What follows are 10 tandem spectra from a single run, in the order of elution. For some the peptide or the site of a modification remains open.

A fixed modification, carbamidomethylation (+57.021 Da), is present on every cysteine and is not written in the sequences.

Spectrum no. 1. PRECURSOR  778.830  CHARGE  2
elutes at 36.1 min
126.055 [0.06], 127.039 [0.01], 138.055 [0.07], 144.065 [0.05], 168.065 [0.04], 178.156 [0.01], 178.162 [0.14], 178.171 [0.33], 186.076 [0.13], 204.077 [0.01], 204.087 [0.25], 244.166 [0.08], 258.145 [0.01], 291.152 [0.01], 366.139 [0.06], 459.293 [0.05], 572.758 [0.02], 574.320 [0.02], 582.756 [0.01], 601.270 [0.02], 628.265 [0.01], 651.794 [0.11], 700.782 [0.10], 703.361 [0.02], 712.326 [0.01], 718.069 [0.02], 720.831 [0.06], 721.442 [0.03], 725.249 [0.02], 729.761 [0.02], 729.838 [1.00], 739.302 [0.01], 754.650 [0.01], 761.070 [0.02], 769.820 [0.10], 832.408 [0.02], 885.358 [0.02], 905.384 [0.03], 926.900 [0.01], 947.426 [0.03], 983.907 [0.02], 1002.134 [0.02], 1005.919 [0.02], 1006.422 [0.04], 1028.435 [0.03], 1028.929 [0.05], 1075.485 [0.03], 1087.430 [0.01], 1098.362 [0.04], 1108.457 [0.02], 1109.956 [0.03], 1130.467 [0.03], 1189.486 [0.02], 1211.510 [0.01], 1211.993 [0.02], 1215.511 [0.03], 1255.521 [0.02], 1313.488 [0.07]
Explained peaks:
- y2 +PK, 244.166
- y4 +SK, 459.293
- y5 +D, 574.320
- y6 +E, 703.361
- y7 +E, 832.408
- y8 +D, 947.426
- y9 +Q, 1075.485
- y12^2+ +TGS(ph), 700.782
- b3 +GVT, 258.145
- b7, 725.249
- b10 +EED, 1098.362
- b12 +SK, 1313.488
- y10-98^2+, 572.758
- y11-98^2+, 601.270
- y12-98^2+, 651.794
- b9-98, 885.358
- b12-98, 1215.511
- precursor-98^2+, 729.838
- precursor-18^2+, 769.820
Candidate: GVTGS(ph)QDEEDSKPK, 99%
Backbone bonds with an ion: 9 of 13 | Protein's organism: Mus musculus | Specificity: one end was not made by the enzyme | Stretches of unproven order: G1-V2, G4-S5, S11-K12, P13-K14

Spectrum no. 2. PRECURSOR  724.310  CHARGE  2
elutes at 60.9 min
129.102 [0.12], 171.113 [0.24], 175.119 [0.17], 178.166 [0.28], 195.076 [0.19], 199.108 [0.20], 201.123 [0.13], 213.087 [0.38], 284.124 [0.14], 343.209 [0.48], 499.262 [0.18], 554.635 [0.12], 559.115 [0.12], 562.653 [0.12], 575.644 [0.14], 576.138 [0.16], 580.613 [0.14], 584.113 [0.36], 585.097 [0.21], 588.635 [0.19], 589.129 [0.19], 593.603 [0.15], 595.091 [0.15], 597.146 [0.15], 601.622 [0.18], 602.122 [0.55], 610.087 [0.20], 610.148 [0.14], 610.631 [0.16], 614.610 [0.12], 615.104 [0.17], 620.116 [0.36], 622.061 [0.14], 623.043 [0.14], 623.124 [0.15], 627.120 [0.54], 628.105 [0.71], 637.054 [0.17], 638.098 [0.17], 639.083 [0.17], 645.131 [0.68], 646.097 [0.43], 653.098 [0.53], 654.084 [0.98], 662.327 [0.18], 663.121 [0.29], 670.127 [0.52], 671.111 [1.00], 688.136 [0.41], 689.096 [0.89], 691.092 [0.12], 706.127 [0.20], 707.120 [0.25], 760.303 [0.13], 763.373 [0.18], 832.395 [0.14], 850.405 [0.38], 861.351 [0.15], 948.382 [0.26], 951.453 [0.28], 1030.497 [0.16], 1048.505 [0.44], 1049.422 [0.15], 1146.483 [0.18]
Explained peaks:
- y1 +R, 175.119
- y3 +PA, 343.209
- y6 +YSS(ph), 760.303
- y7 +T, 861.351
- y8 +S, 948.382
- y9 +T, 1049.422
- y10 +P, 1146.483
- y5-98, 499.262
- y6-98, 662.327
- y7-98, 763.373
- y8-98, 850.405
- y9-98, 951.453
- y10-98, 1048.505
- b2-18, 213.087
- b3-18, 284.124
Candidate: ETAPTSTYSS(ph)PAR, 80%; ETAPTSTYS(ph)SPAR, 15%
Protein's organism: Mus musculus

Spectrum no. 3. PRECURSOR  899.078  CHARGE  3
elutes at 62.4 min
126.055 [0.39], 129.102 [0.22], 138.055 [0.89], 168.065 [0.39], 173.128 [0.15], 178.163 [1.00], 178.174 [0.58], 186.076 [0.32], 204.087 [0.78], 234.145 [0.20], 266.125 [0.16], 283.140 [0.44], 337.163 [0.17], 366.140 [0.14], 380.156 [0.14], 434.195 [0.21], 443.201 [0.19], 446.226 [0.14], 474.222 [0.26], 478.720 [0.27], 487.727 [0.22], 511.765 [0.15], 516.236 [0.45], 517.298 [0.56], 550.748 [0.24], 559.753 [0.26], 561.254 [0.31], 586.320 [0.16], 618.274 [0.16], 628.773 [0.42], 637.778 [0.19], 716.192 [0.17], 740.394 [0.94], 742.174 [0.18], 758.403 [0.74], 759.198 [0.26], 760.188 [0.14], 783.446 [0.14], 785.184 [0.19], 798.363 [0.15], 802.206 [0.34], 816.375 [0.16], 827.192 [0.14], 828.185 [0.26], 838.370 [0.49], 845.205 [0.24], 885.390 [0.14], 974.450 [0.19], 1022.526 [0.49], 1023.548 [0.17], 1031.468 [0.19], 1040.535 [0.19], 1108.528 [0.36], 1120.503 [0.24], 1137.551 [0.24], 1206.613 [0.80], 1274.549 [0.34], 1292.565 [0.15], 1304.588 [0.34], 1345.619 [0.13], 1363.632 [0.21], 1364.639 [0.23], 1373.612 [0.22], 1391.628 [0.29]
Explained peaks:
- y2 +SK, 234.145
- y5 +PSV, 517.298
- y8 +PGS(ph), 838.370
- y11 +PGQ, 1120.503
- y13 +PS, 1304.588
- b3 +GAH, 266.125
- b4 +A, 337.163
- b5 +H, 474.222
- b6 +S, 561.254
- b7 +G, 618.274
- b9 +PT, 816.375
- b11 +SA, 974.450
- b11^2+, 487.727
- b12 +G, 1031.468
- b12^2+, 516.236
- b13^2+ +S, 559.753
- b15 +SS, 1292.565
- b16 +V, 1391.628
- y1-18, 129.102
- y6-98, 586.320
- y8-98, 740.394
- y11-98, 1022.526
- y11-98^2+, 511.765
- y13-98, 1206.613
- b9-18, 798.363
- b10-18, 885.390
- b10-18^2+, 443.201
- b11-18^2+, 478.720
- b13-18^2+, 550.748
- b15-18, 1274.549
- b15-18^2+, 637.778
- b16-18, 1373.612
- a5, 446.226
- a16, 1363.632
- int(PGQ), 283.140
- a16 iso1, 1364.639
Candidate: GAHAHSGPTSAGSSSVPSPGQPGS(ph)PSVSK, 98%
Backbone bonds with an ion: 15 of 28 | Protein's organism: Mus musculus | Stretches of unproven order: G1-H3, P8-T9, S10-A11, P17-S18, P19-Q21, P22-S24, P25-V27, S28-K29

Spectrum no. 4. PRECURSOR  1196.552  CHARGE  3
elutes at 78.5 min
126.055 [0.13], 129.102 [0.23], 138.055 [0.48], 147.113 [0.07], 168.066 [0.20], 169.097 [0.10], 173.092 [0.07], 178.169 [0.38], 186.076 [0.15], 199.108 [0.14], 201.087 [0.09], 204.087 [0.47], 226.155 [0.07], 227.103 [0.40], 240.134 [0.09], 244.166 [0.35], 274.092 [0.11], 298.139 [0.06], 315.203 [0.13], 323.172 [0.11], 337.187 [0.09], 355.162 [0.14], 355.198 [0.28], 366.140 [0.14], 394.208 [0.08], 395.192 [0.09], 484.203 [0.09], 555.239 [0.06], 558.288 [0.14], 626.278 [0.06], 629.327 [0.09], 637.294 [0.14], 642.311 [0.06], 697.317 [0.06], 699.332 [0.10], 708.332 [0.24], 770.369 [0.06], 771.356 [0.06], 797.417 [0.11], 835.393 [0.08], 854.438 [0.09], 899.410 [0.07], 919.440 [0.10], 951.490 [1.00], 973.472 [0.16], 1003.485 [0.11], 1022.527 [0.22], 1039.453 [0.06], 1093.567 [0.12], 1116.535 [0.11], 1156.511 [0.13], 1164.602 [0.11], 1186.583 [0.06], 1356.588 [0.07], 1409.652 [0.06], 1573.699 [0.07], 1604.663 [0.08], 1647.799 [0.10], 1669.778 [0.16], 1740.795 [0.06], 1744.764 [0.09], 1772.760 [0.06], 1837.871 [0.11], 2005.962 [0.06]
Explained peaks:
- y1 +K, 147.113
- y2 +P, 244.166
- y3 +A, 315.203
- y6 +GGE, 558.288
- y7 +A, 629.327
- y9 +PA, 797.417
- y10 +G, 854.438
- y11 +P, 951.490
- y12 +A, 1022.527
- y13 +A, 1093.567
- y14 +A, 1164.602
- y18, 1669.778
- y18^2+, 835.393
- y20 +PA, 1837.871
- y20^2+, 919.440
- y22 +PA, 2005.962
- y22^2+, 1003.485
- y24^2+ +PE, 1116.535
- b2 +AE, 201.087
- b3 +P, 298.139
- b6 +EKS, 642.311
- b7 +E, 771.356
- b9 +GA, 899.410
- b13, 1356.588
- y1-18, 129.102
- y2-18, 226.155
- a2, 173.092
- int(PA), 169.097
- int(EP-28), 199.108
- int(EP), 227.103
- int(APA), 240.134
- int(APGP), 323.172
- int(PAPA), 337.187
- int(EQP), 355.162
- int(PEK), 355.198
- int(PGPAA), 394.208
- int(PEPA), 395.192
- int(EEQP), 484.203
Candidate: AEPEKSEGAAEEQPEPAPAPEQEAAAPGPAAGGEAPK + a sodium ion in place of a proton (+21.982 Da) (site open), 90%
Protein's organism: Mus musculus

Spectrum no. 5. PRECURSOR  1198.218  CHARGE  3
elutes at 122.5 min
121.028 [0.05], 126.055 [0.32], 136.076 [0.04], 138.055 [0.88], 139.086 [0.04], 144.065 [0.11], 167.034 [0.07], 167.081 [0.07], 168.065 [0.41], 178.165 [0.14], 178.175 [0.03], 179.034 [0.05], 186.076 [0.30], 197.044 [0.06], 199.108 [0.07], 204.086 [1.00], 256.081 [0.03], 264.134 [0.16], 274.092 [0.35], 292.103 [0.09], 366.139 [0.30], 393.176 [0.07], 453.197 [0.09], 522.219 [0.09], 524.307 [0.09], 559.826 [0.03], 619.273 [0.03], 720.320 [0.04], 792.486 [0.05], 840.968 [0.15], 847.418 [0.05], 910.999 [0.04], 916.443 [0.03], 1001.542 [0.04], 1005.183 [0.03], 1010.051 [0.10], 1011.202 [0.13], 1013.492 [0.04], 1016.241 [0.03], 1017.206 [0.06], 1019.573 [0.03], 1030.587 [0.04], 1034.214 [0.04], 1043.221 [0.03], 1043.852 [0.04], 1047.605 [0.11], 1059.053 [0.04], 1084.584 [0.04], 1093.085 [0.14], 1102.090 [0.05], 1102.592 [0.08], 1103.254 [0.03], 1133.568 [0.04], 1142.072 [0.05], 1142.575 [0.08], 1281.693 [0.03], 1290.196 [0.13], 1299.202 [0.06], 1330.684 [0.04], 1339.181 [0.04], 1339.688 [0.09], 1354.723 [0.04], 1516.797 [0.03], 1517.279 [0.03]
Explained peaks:
- y7, 792.486
- y10 +PAS, 1047.605
- y10^2+, 524.307
- y11^2+ +A, 559.826
- y16^2+, 840.968
- b2 +TP, 199.108
- y10-17, 1030.587
- y18-98^2+, 910.999
- y20-98^2+, 1010.051
- y22-98^2+, 1142.072
- y26-98^2+, 1339.181
- b7-98, 720.320
- y22-98^2+ iso1, 1142.575
- y26-98^2+ iso1, 1339.688
Candidate: TPS(ph)PPEEPSPLPS(ph)PTAS(ph)PNHTLAPASPAPVRPR, 40%; TPS(ph)PPEEPS(ph)PLPSPTAS(ph)PNHTLAPASPAPVRPR, 35%

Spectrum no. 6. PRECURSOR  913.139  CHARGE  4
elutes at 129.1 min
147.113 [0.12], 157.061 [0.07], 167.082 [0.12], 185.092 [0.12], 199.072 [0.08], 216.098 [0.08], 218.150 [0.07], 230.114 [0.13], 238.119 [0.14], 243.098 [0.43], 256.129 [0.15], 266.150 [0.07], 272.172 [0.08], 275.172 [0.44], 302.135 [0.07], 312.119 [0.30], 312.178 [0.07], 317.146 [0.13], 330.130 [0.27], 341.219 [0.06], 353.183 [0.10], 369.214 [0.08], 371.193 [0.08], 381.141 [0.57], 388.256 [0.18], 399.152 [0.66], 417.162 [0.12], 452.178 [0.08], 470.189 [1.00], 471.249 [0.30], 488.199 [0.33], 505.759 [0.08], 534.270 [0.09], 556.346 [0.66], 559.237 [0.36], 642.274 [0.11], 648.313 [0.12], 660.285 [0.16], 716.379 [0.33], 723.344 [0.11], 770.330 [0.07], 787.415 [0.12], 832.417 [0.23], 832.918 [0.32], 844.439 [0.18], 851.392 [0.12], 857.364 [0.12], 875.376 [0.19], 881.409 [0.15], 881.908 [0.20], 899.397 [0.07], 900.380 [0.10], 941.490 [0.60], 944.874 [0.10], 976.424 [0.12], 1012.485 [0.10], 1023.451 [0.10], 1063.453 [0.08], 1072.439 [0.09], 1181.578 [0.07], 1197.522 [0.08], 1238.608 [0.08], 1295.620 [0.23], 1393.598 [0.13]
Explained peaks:
- y1 +K, 147.113
- y2 +A, 218.150
- y3 +G, 275.172
- y4 +L, 388.256
- y6 +PA, 556.346
- y7 +C, 716.379
- y8 +A, 787.415
- y9 +G, 844.439
- y10 +P, 941.490
- y10^2+, 471.249
- y16, 1393.598
- y20^2+, 881.409
- y11-98^2+, 505.759
- y12-98^2+, 534.270
- y14-98, 1181.578
- y15-98, 1238.608
- y16-98, 1295.620
- y16-98^2+, 648.313
- y20-98^2+, 832.417
- int(SGA), 216.098
- int(SAA), 230.114
- int(PSA-18), 238.119
- int(PSA), 256.129
- int(SSAA), 317.146
- int(PSAL), 369.214
- int(PSVS), 371.193
- y20-98^2+ iso1, 832.918
- y20^2+ iso1, 881.908
Candidate: AESSAATQS(ph)PSVSSSSSGAEPSALGGGGGS(ph)PGACPALGAK, 50%; AESS(ph)AATQSPSVSSSSSGAEPSALGGGGGS(ph)PGACPALGAK, 10%; AESSAAT(ph)QSPSVSSSSSGAEPSALGGGGGS(ph)PGACPALGAK, 5%; AES(ph)SAATQSPSVSSSSSGAEPSALGGGGGS(ph)PGACPALGAK, 5%

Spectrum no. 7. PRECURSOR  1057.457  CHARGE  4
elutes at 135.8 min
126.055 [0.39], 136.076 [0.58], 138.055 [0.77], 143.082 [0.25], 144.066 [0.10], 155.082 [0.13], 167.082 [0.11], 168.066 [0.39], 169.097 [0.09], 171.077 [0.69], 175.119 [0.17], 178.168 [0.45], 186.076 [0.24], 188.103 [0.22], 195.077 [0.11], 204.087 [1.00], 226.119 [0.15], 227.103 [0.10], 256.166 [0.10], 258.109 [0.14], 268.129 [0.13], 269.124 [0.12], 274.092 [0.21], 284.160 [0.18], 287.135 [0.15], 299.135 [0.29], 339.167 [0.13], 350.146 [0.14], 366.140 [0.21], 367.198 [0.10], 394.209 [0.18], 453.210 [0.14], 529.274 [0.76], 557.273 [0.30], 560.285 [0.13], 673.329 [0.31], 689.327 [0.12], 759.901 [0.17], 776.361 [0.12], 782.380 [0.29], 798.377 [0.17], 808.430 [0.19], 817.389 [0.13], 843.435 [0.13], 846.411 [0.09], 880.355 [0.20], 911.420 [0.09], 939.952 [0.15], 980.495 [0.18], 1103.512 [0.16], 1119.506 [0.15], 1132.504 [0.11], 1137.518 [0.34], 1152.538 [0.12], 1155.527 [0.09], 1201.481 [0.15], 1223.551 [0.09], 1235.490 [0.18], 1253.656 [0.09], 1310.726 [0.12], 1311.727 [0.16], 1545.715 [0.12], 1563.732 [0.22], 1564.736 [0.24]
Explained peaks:
- y1 +R, 175.119
- y4 +PQE, 529.274
- y7 +PSS(ph), 880.355
- y10 +PEE, 1235.490
- b3 +ASQ, 287.135
- b12, 1201.481
- y7-98, 782.380
- y8-98, 911.420
- y10-98, 1137.518
- y14-98, 1563.732
- y20-98^2+, 1132.504
- b3-18, 269.124
- b5-98, 453.210
- b9-98, 846.411
- b12-98, 1103.512
- int(EAG), 258.109
- int(PDH), 350.146
- int(PPAQ), 394.209
- imm Y, 136.076
- y14-98 iso1, 1564.736
Candidate: ASQPS(ph)PPAQEAGYSTLAQSYTPDHPSELPEEPSS(ph)PQER via the M+1 peak, 60%; ASQPS(ph)PPAQEAGYSTLAQSYTPDHPSELPEEPS(ph)SPQER via the M+1 peak, 20%

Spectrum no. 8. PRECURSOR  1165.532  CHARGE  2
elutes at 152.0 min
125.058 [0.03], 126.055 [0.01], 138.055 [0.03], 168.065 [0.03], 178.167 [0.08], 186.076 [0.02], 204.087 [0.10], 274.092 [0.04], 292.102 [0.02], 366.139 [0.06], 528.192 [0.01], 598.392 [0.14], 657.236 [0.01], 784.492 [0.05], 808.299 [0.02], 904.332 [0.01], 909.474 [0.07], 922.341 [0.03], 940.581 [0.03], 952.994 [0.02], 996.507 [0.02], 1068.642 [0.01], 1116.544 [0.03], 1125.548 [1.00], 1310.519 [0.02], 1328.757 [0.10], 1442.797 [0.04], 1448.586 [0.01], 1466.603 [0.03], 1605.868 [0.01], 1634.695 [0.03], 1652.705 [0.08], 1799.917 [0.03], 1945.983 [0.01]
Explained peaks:
- y5, 598.392
- y7 +SV, 784.492
- y9 +GV, 940.581
- y10 +Q, 1068.642
- y12 +PY, 1328.757
- y13 +N, 1442.797
- y14 +Y, 1605.868
- y16^2+ +PD, 909.474
- y17^2+ +S, 952.994
- y16-18, 1799.917
- b8-98, 904.332
- b13-98, 1448.586
- b15-98, 1634.695
- precursor-98^2+, 1116.544
Candidate: EES(ph)SPDYNPYQGVSVPLQLK, 50%; EESS(ph)PDYNPYQGVSVPLQLK, 35%
Protein's organism: Mus musculus

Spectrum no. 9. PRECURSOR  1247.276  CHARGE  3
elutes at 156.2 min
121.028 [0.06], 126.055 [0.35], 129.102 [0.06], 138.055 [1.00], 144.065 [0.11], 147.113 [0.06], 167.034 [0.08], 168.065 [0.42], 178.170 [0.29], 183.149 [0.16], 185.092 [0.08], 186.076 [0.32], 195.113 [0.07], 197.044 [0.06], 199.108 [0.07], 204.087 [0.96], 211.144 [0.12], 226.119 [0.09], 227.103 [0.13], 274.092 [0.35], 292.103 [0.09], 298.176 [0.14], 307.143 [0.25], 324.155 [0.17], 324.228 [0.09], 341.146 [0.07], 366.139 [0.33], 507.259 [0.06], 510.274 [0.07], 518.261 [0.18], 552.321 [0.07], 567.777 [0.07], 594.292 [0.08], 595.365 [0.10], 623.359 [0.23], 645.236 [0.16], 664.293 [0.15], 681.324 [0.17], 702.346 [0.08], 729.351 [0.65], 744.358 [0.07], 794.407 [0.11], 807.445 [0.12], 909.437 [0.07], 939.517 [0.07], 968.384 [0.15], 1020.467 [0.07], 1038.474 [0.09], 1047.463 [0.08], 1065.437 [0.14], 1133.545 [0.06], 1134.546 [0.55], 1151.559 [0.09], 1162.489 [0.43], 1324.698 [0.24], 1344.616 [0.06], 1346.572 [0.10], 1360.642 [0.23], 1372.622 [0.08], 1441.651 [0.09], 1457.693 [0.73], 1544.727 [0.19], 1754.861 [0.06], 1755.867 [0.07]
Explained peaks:
- y1 +K, 147.113
- y2 +C, 307.143
- y4 +SI, 507.259
- y5 +S, 594.292
- y6 +S, 681.324
- y7 +L, 794.407
- y8 +D, 909.437
- y10 +PQ, 1134.546
- y10^2+, 567.777
- y12 +PE, 1360.642
- y13 +P, 1457.693
- y13^2+, 729.351
- y14 +S, 1544.727
- y16 +PI, 1754.861
- b5, 510.274
- b6 +L, 623.359
- b8 +PS, 807.445
- b13, 1324.698
- y1-18, 129.102
- y6-17, 664.293
- y9-17, 1020.467
- a6, 595.365
- int(LPS), 298.176
- int(PPE), 324.155
- int(PLL), 324.228
- int(PQD), 341.146
- int(PPPPE), 518.261
- int(PMPLL), 552.321
- y16 iso1, 1755.867
Candidate: APMPLLPSPPPPEP(ox)ESSEDPISPPEPQDLSSSICK via the M+1 peak, 70%; APMPLLPSPPPPEPESSEDP(ox)ISPPEPQDLSSSICK via the M+1 peak, 10%

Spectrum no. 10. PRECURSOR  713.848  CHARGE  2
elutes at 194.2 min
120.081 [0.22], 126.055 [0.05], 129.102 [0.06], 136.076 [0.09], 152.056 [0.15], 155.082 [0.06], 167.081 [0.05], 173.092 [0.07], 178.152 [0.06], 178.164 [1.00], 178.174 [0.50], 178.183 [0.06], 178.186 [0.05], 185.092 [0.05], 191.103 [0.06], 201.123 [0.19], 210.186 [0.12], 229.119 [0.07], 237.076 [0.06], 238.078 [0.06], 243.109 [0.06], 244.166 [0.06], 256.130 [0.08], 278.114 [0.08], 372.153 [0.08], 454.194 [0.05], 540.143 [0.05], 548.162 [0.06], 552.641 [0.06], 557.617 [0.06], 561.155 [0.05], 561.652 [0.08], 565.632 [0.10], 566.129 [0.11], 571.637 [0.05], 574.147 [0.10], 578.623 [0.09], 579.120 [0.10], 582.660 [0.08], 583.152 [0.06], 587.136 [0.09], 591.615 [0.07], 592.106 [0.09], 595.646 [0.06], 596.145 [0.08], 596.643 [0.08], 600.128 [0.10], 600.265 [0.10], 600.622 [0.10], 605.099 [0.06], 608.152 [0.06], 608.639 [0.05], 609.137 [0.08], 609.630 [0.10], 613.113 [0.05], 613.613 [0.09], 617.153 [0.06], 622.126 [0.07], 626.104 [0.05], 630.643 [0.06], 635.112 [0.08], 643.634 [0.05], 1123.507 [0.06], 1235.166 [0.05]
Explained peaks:
- y2 +AT, 191.103
- b2 +DI, 229.119
- b5 +NQE, 600.265
- b9, 1123.507
- y2-18, 173.092
- b4-17, 454.194
- a2, 201.123
- imm F, 120.081
- imm Y, 136.076
Candidate: DINQEVYNFLAT, 70%

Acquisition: The study develops StrucGP, an algorithm for interpreting site-specific N-glycan structures on intact glycopeptides from tandem mass spectra. Intact glycopeptides from mouse brain, Drosophila cells and a mixture of four standard glycoproteins were analysed, using different combinations of desalting and enrichment columns and exoglycosidase digestions (sialidase, fucosidase, hexosaminidase, galactosidase) to validate the structure assignments. Experimental condition: organism: Mus musculus; material: brain; treatment: untreated; extract: C18 desalting, MAX then HILIC glycopeptide enrichment. Cleavage enzyme: trypsin. MS2 spectra: HCD, acquired on Orbitrap Fusion Lumos.